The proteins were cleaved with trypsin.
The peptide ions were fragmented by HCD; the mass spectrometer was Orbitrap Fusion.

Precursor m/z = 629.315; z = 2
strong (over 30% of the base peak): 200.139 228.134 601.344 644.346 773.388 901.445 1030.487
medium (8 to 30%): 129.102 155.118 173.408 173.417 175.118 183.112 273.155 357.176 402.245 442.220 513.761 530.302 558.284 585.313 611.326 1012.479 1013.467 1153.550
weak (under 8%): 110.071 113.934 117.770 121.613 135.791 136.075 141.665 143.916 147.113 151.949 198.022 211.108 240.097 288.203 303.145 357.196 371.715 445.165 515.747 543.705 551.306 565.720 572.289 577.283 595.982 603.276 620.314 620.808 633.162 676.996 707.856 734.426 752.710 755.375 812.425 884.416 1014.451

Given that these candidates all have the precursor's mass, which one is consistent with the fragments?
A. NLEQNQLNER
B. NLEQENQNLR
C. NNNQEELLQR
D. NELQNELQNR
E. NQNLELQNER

The answer is NLEQENQNLR, option B. Matched b and y ions: 8 for A, 12 for B, 2 for C, 6 for D and 2 for E.

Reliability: high, 99%
Annotation: {"175.12": "y1", "288.20": "y2", "402.25": "y3", "530.30": "y4", "644.35": "y5", "773.39": "y6", "901.45": "y7", "1030.49": "y8", "515.75": "y8²⁺", "572.29": "y9²⁺", "228.13": "b2", "357.18": "b3", "755.38": "y6-H2O", "884.42": "y7-NH3", "442.22": "y7-H2O²⁺", "1012.48": "y8-H2O", "1013.47": "y8-NH3", "211.11": "b2-NH3", "200.14": "a2"}